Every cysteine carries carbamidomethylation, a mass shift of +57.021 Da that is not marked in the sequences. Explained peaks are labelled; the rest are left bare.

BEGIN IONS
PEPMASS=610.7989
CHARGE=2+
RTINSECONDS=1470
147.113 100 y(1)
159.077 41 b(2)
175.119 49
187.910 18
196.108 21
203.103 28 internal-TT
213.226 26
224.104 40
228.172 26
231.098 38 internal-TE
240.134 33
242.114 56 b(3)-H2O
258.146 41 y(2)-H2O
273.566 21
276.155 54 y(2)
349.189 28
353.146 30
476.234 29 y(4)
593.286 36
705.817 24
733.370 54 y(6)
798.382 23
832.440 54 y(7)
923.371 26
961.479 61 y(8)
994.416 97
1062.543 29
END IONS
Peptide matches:
#1 GTTEVEKAEEK: 0.90
Mods: none | Theoretical neutral mass: 1219.5932 Da | Precursor error: -8.2 ppm | Bond coverage: 7 of 10 | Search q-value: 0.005 | Species: Rattus norvegicus | Stretches of unproven order: G1-T2, E6-K7, A8-E9

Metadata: Sampled organism(s): Rattus norvegicus. Recorded for this sample: strain: Sprague-Dawley; material: liver; treatment: disulfiram; dose: 100 mg/kg body weight; medium: standard diet; time: 12 weeks. The protease here was trypsin. Instrument: Q Exactive; fragmentation: HCD.